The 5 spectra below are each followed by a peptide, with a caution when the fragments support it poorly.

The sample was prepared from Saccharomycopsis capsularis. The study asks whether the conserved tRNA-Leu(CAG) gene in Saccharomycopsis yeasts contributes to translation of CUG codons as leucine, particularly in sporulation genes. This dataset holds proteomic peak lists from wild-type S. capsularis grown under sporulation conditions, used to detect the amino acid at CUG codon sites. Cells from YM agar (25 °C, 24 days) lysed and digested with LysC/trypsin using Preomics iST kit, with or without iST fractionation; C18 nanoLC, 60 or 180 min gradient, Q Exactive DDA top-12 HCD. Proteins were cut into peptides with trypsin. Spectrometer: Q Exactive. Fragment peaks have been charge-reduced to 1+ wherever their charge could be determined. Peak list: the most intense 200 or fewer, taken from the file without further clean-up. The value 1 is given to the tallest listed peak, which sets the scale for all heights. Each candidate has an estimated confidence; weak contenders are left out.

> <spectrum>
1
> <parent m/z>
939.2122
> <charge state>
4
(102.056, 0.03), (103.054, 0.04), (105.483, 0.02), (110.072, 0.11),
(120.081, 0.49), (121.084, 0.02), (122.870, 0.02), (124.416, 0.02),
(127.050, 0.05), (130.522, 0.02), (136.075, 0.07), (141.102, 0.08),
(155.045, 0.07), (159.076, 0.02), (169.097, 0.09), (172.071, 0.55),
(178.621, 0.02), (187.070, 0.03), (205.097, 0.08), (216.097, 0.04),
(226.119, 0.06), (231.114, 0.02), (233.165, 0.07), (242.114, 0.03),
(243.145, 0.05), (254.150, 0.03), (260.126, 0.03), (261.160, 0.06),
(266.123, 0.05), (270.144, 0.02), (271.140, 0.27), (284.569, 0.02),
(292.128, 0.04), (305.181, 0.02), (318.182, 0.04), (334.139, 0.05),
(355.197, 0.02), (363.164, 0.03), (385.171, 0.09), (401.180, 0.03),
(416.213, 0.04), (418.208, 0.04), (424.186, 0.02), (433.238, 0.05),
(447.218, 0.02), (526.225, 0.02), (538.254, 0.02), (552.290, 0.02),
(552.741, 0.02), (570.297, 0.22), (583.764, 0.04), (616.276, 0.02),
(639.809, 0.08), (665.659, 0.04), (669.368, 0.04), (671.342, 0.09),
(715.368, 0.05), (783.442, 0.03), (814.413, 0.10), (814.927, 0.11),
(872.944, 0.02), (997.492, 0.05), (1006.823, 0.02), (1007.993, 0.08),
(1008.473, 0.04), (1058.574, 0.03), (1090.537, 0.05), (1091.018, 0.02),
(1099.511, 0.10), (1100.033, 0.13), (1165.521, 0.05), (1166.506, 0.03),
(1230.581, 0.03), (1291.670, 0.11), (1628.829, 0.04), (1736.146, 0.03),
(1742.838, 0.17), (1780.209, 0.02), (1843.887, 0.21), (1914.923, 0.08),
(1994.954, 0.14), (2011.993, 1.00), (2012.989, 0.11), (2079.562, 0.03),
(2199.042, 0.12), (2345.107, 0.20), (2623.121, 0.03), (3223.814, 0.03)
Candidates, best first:
  GNVFTNYQTGTILFGEPATN(+0.98)AQHSFFQLVHQGTK (50%)
  GNVFTNYQTGTILFGEPATNAQHSFFQ(+0.98)LVHQGTK (25%)
  GNVFTNYQTGTILFGEPATNAQ(+0.98)HSFFQLVHQGTK (5%)
  something unlisted (20%)
Marked peaks (best match): 305.181 (y3); 433.238 (y4); 570.297 (y5); 669.368 (y6); 1291.670 (y11); 814.413 (y14²⁺); 1843.887 (y16); 1914.923 (y17); 671.342 (y18³⁺); 1099.511 (y20²⁺); 2345.107 (y21); 172.071 (b2); 271.140 (b3); 418.208 (b4); 1742.838 (b16); 2011.993 (b19); 416.213 (y4-NH3); 552.290 (y5-H2O); 997.492 (y18-H2O²⁺); 1090.537 (y20-H2O²⁺); 1091.018 (y20-NH3²⁺); 155.045 (b2-NH3); 401.180 (b4-NH3); 616.276 (b6-NH3); 1165.521 (b11-H2O); 1166.506 (b11-NH3); 1994.954 (b19-NH3); 243.145 (a3); 141.102 (int(PA-CO)); 159.076 (int(TG)); 169.097 (int(PA)); 187.070 (int(GE)); 205.097 (int(FG)); 216.097 (int(TN)); 233.165 (int(LF-CO)); 261.160 (int(LF)); 266.123 (int(QH)); 270.144 (int(PAT)); 292.128 (int(YQ)); 318.182 (int(LFG)); 334.139 (int(FGE)); 363.164 (int(FTN)); 385.171 (int(PATN(+0.98))); 526.225 (int(FTNY)); 102.056 (immonium E); 110.072 (immonium H); 120.081 (immonium F); 136.075 (immonium Y); 121.084 (immonium F iso1); 2012.989 (b19 iso1)

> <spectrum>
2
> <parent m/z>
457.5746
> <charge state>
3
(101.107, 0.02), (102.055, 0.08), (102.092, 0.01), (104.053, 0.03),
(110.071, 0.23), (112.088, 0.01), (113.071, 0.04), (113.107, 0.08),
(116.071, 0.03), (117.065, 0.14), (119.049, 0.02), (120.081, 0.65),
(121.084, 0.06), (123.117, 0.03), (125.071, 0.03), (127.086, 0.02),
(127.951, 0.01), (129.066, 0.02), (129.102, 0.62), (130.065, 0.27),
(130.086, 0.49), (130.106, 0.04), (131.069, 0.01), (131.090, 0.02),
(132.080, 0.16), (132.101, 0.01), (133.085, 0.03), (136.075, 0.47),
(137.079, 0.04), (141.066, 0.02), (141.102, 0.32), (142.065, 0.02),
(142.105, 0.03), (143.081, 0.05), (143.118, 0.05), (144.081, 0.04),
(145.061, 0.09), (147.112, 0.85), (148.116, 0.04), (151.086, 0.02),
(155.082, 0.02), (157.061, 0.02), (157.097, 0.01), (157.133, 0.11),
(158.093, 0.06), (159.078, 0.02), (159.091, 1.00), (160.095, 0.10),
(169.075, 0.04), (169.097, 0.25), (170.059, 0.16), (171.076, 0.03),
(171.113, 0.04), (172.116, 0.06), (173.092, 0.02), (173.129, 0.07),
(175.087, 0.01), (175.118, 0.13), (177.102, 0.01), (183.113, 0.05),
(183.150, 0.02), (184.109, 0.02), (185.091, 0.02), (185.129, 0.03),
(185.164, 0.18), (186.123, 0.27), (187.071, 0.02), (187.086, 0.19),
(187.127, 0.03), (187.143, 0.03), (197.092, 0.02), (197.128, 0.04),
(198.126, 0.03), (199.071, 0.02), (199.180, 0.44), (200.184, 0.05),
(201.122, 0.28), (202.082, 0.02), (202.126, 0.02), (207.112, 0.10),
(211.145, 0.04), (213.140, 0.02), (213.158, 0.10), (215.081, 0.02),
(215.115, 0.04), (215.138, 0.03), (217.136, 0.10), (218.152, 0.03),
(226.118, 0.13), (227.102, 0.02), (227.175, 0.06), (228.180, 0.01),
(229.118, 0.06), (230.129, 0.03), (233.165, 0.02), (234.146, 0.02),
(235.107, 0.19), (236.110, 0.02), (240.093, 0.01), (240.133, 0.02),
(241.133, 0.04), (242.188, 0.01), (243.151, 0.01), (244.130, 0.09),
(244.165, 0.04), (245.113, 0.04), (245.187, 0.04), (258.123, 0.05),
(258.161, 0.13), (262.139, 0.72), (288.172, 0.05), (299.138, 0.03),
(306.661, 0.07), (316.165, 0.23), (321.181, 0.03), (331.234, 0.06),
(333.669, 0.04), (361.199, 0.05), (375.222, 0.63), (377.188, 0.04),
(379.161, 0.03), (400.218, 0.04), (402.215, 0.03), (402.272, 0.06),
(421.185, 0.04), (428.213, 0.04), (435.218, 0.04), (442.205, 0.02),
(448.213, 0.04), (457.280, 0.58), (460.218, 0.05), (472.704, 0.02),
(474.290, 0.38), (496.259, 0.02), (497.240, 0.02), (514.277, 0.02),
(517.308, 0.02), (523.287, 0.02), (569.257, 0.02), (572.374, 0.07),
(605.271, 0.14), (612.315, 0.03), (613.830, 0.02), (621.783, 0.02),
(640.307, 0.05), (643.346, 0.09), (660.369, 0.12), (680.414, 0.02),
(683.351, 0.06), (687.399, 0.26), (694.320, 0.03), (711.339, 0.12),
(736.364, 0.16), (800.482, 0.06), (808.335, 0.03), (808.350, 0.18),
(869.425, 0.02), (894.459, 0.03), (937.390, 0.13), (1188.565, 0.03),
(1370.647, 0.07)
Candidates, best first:
  GSFK(+57.02)YAWVLDK (75%)
  something unlisted (25%)
Marked peaks: 147.112 (y1); 262.139 (y2); 375.222 (y3); 474.290 (y4); 660.369 (y5); 613.830 (y9²⁺); 145.061 (b2); 640.307 (b5); 711.339 (b6); 129.102 (y1-H2O); 130.086 (y1-NH3); 244.130 (y2-H2O); 245.113 (y2-NH3); 643.346 (y5-NH3); 460.218 (b4-NH3); 694.320 (b6-NH3); 117.065 (a2); 612.315 (a5); 683.351 (a6); 185.164 (int(VL-CO)); 201.122 (int(LD-CO)); 207.112 (int(SF-CO)); 213.158 (int(VL)); 229.118 (int(LD)); 230.129 (int(AW-CO)); 235.107 (int(SF)); 258.123 (int(AW)); 421.185 (int(YAW)); 101.107 (immonium K); 120.081 (immonium F); 136.075 (immonium Y); 159.091 (immonium W); 121.084 (immonium F iso1); 130.106 (y1-H2O iso1); 131.090 (y1-NH3 iso1); 137.079 (immonium Y iso1); 148.116 (y1 iso1); 160.095 (immonium W iso1); 202.126 (int(LD-CO) iso1); 236.110 (int(SF) iso1)

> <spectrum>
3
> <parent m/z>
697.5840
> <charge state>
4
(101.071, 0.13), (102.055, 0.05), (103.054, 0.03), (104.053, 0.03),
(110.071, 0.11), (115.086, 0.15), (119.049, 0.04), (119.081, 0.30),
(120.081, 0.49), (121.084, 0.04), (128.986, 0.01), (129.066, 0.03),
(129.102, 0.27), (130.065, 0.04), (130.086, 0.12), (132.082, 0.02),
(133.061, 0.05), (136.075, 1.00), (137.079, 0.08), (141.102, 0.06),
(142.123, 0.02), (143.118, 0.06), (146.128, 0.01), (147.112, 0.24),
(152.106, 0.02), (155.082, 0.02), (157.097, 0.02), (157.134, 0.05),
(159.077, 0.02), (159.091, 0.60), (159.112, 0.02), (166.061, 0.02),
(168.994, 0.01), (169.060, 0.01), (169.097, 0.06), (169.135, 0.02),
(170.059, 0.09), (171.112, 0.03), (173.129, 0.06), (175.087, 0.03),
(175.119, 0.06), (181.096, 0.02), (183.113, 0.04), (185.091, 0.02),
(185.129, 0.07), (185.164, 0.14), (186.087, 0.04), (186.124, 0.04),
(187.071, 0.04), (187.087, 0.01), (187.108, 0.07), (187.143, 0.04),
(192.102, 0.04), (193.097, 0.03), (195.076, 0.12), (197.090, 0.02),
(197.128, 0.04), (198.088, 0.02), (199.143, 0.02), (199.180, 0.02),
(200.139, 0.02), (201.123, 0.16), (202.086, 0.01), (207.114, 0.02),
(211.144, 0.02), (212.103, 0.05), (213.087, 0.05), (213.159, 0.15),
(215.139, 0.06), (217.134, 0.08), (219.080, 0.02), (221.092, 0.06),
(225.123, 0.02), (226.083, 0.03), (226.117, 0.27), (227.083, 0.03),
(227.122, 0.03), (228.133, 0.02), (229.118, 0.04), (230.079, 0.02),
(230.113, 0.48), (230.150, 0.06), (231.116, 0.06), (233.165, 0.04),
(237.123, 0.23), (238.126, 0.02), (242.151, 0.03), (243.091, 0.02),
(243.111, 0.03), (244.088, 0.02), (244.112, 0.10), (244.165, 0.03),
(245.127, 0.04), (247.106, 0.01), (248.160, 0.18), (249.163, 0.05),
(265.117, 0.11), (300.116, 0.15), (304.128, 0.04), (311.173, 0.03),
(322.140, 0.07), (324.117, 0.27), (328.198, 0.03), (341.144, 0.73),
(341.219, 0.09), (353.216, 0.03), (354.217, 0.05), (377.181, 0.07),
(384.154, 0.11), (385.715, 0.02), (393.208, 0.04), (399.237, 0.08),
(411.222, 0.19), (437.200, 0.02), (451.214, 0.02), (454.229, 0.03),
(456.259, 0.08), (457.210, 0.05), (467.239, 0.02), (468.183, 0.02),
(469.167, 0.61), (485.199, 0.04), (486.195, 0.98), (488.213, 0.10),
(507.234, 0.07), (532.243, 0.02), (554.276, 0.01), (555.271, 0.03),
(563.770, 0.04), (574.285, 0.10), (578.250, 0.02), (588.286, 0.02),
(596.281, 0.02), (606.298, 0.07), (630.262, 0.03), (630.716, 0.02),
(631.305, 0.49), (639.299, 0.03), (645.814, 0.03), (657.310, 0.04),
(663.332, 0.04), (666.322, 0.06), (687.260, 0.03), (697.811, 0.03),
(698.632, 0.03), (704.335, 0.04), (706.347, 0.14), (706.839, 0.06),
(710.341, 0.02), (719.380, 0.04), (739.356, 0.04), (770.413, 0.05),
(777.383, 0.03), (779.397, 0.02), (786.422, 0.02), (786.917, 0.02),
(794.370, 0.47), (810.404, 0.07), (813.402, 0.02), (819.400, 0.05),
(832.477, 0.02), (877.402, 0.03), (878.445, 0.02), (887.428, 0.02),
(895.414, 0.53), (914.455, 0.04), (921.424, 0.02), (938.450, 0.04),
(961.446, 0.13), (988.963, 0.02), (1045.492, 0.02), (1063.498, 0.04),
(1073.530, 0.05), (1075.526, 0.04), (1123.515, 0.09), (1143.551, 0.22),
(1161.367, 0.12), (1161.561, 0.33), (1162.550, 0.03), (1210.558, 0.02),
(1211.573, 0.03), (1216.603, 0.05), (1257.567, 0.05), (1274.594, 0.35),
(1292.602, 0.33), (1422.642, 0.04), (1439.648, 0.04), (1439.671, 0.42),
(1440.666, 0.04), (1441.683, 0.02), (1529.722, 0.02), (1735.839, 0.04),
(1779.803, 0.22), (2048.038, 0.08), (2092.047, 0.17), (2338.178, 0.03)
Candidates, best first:
  TQFFDK(+57.02)HLSMFPQDLTYGYYTK (55%)
  TQFFDKH(+57.02)LSMFPQDLTYGYYTK (15%)
  TQFFD(+57.02)KHLSMFPQDLTYGYYTK (5%)
  something unlisted (25%)
Marked peaks (best match): 147.112 (y1); 248.160 (y2); 411.222 (y3); 574.285 (y4); 631.305 (y5); 794.370 (y6); 895.414 (y7); 1123.515 (y9); 230.113 (b2); 377.181 (b3); 961.446 (b7); 1161.561 (b9); 1292.602 (b10); 1439.671 (b11); 1779.803 (b14); 129.102 (y1-H2O); 130.086 (y1-NH3); 230.150 (y2-H2O); 393.208 (y3-H2O); 877.402 (y7-H2O); 739.356 (y12-H2O²⁺); 212.103 (b2-H2O); 213.087 (b2-NH3); 1143.551 (b9-H2O); 1274.594 (b10-H2O); 1422.642 (b11-NH3); 988.963 (b16-NH3²⁺); 173.129 (int(LS-CO)); 183.113 (int(LS-H2O)); 187.143 (int(LT-CO)); 193.097 (int(YG-CO)); 197.128 (int(LT-H2O)); 201.123 (int(LS)); 215.139 (int(LT)); 217.134 (int(FP-CO)); 219.080 (int(SM)); 221.092 (int(YG)); 226.117 (int(PQ)); 229.118 (int(DL)); 237.123 (int(TY-CO)); 245.127 (int(FP)); 247.106 (int(TY-H2O)); 265.117 (int(TY)); 304.128 (int(TYG-H2O)); 322.140 (int(TYG)); 341.144 (int(PQD)); 384.154 (int(YGY)); 454.229 (int(PQDL)); 485.199 (int(TYGY)); 488.213 (int(FPQD)); 555.271 (int(PQDLT)); 101.071 (immonium Q); 104.053 (immonium M); 110.071 (immonium H); 120.081 (immonium F); 136.075 (immonium Y); 121.084 (immonium F iso1); 137.079 (immonium Y iso1); 227.122 (int(PQ) iso1); 231.116 (b2 iso1); 238.126 (int(TY-CO) iso1); 249.163 (y2 iso1); 1440.666 (b11 iso1)

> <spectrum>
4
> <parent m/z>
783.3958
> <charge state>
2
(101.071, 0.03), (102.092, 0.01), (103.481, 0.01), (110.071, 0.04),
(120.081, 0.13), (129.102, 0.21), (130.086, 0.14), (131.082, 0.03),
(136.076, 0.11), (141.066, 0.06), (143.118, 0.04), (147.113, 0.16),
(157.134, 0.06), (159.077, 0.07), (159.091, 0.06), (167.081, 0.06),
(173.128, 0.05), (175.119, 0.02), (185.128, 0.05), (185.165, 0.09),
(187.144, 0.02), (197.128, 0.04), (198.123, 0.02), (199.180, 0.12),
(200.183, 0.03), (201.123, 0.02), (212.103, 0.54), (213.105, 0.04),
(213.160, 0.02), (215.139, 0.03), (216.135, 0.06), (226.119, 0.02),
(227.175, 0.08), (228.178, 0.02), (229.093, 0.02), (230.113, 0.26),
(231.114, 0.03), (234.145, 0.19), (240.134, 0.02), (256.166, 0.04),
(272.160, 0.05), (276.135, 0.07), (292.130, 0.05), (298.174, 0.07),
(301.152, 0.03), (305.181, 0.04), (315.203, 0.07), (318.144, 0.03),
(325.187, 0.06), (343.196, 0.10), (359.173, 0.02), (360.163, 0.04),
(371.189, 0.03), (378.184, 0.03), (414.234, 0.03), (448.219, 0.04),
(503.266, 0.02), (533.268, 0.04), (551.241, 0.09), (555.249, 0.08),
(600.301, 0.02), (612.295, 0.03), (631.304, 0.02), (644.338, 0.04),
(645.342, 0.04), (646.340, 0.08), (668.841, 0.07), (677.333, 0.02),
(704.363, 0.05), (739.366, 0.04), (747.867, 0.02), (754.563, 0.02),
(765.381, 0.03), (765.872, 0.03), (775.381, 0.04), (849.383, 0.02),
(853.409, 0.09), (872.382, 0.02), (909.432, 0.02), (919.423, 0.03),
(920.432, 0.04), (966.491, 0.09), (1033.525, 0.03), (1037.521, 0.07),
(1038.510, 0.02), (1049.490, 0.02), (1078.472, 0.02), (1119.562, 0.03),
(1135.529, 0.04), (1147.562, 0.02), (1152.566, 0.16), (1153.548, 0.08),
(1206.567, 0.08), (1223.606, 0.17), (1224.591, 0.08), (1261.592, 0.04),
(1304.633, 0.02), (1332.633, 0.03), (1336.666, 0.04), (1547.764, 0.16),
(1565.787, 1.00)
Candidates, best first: not identified

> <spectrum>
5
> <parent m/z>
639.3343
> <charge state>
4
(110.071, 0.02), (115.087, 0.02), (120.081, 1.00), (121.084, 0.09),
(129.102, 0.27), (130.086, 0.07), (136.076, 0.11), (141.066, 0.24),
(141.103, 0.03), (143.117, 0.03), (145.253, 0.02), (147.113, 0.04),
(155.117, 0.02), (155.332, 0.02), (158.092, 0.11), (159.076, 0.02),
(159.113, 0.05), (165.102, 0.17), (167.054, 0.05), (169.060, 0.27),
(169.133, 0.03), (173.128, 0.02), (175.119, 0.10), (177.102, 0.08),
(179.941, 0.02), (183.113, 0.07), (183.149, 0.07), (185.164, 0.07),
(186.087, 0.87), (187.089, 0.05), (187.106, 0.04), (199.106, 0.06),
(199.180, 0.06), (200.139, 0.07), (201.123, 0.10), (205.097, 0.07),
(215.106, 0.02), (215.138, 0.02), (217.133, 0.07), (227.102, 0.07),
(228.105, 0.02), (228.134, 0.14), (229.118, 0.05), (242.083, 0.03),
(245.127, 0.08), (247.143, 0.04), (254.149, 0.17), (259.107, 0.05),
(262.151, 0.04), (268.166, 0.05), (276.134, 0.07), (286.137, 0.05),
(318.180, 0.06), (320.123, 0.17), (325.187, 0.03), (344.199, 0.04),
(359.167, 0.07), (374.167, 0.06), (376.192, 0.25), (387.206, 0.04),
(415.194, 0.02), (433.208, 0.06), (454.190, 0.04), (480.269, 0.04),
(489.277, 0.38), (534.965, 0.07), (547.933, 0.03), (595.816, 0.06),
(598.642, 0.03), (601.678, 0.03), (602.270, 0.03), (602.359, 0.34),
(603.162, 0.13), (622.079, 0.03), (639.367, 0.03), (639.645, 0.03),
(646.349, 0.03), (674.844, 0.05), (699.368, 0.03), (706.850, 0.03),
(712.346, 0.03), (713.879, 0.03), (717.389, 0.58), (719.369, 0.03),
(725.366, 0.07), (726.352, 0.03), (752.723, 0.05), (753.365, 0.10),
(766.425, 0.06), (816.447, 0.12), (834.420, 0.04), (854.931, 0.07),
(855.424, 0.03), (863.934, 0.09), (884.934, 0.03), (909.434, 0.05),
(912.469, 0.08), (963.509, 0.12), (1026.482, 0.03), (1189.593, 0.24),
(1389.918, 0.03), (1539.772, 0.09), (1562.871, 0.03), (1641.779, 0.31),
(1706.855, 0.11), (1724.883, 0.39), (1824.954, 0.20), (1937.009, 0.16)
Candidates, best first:
  ANIDGFLVGGASLKPEFVDIINSR and a sodium ion in place of a proton (+21.982 Da), position not fixed by the fragments (90%)
Marked peaks: 175.119 (y1); 262.151 (y2); 376.192 (y3); 489.277 (y4); 602.359 (y5); 717.389 (y6); 816.447 (y7); 963.509 (y8); 834.420 (y15²⁺); 1724.883 (y16); 912.469 (y17²⁺); 1937.009 (y18); 646.349 (y18³⁺); 752.723 (y21³⁺); 186.087 (b2); 245.127 (y2-NH3); 359.167 (y3-NH3); 699.368 (y6-H2O); 1706.855 (y16-H2O); 169.060 (b2-NH3); 454.190 (b5-NH3); 158.092 (a2); 141.066 (int(AS-H2O)); 159.076 (int(AS)); 173.128 (int(SL-CO)); 177.102 (int(GF-CO)); 183.113 (int(SL-H2O)); 200.139 (int(NI-CO)); 201.123 (int(SL)); 205.097 (int(GF)); 228.134 (int(NI)); 229.118 (int(ID)); 247.143 (int(FV)); 286.137 (int(IDG)); 318.180 (int(GFL)); 320.123 (int(DGF)); 433.208 (int(IDGF)); 120.081 (immonium F); 121.084 (immonium F iso1); 187.089 (b2 iso1)